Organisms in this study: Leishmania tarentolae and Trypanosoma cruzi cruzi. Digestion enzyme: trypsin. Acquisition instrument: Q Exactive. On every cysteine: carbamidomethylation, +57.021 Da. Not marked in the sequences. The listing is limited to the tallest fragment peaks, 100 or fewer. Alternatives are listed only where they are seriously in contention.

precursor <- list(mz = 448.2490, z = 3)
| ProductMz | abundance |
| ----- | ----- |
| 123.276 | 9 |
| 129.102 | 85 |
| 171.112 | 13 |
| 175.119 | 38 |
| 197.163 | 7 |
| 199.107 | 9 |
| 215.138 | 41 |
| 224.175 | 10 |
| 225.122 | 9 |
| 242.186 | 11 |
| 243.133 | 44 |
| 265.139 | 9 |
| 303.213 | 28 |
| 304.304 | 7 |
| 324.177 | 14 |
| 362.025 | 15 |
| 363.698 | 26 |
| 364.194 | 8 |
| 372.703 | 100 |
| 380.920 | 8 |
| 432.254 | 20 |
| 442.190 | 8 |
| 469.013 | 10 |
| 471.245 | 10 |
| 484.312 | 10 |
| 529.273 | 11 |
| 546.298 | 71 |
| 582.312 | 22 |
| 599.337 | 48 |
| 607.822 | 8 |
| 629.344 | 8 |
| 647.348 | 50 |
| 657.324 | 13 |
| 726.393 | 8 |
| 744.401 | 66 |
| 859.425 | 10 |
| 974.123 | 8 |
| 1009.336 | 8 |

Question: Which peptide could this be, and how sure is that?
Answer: KLELDPTNEKR [0.99]

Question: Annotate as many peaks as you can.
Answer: y6++ (372.70), y4 (546.30), y6 (744.40), y5 (647.35), b5 (599.34), int. LE (243.13), int. LE-CO (215.14), y1 (175.12), y2 (303.21), y6-H2O++ (363.70), b5-NH3 (582.31), y3 (432.25), y5++ (324.18), int. PT-CO (171.11), y4-NH3 (529.27), b2 (242.19), int. LELD (471.25), b4 (484.31), y7 (859.43), b2-H2O (224.18), int. LE-H2O (225.12), y4-NH3++ (265.14), int. PT (199.11), y6-H2O (726.39), y10++ (607.82), int. PTNE (442.19)